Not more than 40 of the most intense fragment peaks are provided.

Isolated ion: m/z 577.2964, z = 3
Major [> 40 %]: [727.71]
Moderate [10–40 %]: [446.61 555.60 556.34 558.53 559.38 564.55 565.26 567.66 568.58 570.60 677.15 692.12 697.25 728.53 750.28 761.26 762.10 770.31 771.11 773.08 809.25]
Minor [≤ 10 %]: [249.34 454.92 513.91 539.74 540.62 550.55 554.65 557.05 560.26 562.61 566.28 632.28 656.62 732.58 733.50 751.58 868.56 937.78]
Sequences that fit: {"IYAAM[Oxidation]QKPAFVFDGR": "more likely than not"}
Peak identities: {"a2": 249.34, "y8(2+)": 454.92, "y14(3+)": 539.74, "y11(2+)": 656.62, "y12(2+)": 692.12, "y13(2+)": 727.71, "b13(2+)": 750.28, "y14(2+)": 809.25}

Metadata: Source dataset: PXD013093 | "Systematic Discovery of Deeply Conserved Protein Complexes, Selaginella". Sample from Selaginella moellendorffii. Sample details: run type: fraction series; material: green tissue; extract: native protein extract, size exclusion chromatography; fraction: SEC fraction 04. For digestion, trypsin was used. The instrument was Orbitrap Fusion Lumos. Expect fragment mass errors of up to 0.5 m/z.